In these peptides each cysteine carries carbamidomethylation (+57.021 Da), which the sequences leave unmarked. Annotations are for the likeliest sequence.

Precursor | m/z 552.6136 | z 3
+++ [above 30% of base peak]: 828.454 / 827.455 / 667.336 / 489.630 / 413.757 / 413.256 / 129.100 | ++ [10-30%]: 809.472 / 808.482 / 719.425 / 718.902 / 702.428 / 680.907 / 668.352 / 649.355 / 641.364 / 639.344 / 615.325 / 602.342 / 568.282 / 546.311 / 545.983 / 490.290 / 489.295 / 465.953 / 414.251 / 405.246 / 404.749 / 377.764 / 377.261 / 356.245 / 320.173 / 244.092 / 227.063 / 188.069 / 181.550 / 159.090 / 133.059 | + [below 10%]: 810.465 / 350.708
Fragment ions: 133.059 is y1, 244.092 is y2-H2O, 639.344 is a7, 667.336 is b7
Best candidate: KGMHGGVPGGKQFIEN
Confidence: tentative
Could also be: none
Measured neutral mass: 1654.819 Da

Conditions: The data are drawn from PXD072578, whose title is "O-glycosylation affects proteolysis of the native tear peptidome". The specimen is from Homo sapiens. Sample details: material: tear fluid; extract: endogenous peptides (10 kDa filtrate). The peptides went into the measurement without being digested by a protease. Fragmentation by HCD; spectra measured on Orbitrap Eclipse.